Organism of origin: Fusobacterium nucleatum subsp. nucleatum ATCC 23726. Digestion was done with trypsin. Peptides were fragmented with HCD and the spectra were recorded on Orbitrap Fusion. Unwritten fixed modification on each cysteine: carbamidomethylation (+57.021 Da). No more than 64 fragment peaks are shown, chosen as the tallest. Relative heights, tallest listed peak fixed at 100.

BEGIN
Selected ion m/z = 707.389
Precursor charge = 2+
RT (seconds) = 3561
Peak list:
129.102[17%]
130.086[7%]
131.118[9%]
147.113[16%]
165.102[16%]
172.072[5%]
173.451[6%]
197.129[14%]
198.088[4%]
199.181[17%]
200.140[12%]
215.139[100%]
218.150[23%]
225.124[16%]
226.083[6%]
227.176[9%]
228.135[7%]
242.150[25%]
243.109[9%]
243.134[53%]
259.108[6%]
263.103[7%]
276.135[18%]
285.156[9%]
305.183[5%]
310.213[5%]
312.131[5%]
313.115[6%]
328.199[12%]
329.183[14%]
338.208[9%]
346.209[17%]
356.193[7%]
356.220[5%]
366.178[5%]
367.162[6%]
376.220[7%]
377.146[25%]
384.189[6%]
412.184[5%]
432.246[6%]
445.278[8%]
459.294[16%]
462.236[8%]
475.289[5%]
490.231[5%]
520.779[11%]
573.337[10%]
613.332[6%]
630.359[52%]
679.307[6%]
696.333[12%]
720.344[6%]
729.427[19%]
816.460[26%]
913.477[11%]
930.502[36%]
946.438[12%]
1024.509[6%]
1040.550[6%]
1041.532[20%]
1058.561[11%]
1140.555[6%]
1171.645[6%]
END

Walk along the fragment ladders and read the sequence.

Precursor neutral mass is 1412.763 Da (m/z 707.389, charge state 2+).

With water plus a proton (19.018) as the starting point, the y ladder from the C-terminus reads:
y1 147.113: +128.095 = K
y2 218.150: +71.037 = A
y3 346.209: +128.059 = Q
y4 459.294: +113.085 = L/I
y5 573.337: +114.043 = N
y6 630.359: +57.022 = G
y7 729.427: +99.068 = V
y8 816.460: +87.033 = S
y9 930.502: +114.042 = N
y10 1058.561: +128.059 = Q
y11 1171.645: +113.084 = L/I
Subtract the last y ion from the whole peptide (MH+): 242.13 = a gap that may be E + L/I, or K + N (this step gives no order)

b series, read from the N-terminus, beginning at a proton (1.007):
b2 243.134: +242.127 = a gap that may be E + L/I, or K + N (this step gives no order)
b3 356.220: +113.086 = L/I

The steps fix [242.127 Da]LQNSVGNLQAK, where a mass stands for residues that they leave open. L is written for L/I.

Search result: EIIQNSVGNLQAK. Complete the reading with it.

242.127 = EI (calculated 242.127)
Total: 1412.762 Da calculated, 1412.763 Da from the precursor.

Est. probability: 0.99
Ions assigned: a2 (215.139), b2 (243.134), y6 (630.359), y9 (930.502), y8 (816.460), int(IQ) (242.150), y2 (218.150), y10-NH3 (1041.532), y7 (729.427), int(II-CO) (199.181), y3 (346.209), y1-H2O (129.102), y1 (147.113), b2-H2O (225.124), y4 (459.294), y3-NH3 (329.183), y3-H2O (328.199), y2-H2O (200.140), y9-NH3 (913.477), y10 (1058.561), y10-H2O^2 (520.779), y5 (573.337), b3-H2O (338.208), int(GNL) (285.156), int(QN) (243.109), int(II) (227.176), int(IQN) (356.193), int(NL) (228.135), y1-NH3 (130.086), y11 (1171.645), y6-NH3 (613.332), y10-H2O (1040.550), b3 (356.220), int(GN) (172.072)
Likely also present: FQVDSNSYVATGK, charge 2, m/z 708.35; its peaks: b2 (276.135), y3 (305.183), y4 (376.220), y5 (475.289), b4 (490.231), y11 (1140.555)